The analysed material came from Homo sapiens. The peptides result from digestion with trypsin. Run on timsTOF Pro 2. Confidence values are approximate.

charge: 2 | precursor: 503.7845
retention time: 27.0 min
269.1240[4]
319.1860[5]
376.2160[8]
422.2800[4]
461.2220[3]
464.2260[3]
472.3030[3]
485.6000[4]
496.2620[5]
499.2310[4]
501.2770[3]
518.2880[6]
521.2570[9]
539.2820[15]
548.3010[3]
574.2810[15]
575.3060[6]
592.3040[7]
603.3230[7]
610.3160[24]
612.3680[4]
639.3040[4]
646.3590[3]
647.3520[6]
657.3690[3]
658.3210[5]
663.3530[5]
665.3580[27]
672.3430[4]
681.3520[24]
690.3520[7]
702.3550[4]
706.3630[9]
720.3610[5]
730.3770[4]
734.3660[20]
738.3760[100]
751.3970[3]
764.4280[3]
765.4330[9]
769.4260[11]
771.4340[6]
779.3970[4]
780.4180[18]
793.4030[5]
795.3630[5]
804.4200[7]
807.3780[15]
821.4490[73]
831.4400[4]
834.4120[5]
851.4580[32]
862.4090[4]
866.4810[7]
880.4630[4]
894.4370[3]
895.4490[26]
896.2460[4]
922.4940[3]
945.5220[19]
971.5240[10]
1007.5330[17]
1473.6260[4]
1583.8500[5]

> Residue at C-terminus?
Lysine, written K.

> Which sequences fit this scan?
GKGVFNSGLK, firm

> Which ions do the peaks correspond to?
518.2880,y5
603.3230,b6
647.3520,y6-H2O
665.3580,y6
672.3430,b7-H2O
690.3520,b7
764.4280,y7
804.4200,y8-NH3
821.4490,y8

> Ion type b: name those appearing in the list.
b6 and b7.

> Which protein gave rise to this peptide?
Succinate--CoA ligase [GDP-forming] subunit beta, mitochondrial (SUCLG2, Q96I99), residues 92 to 101.

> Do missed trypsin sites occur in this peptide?
It contains 1, located after K2.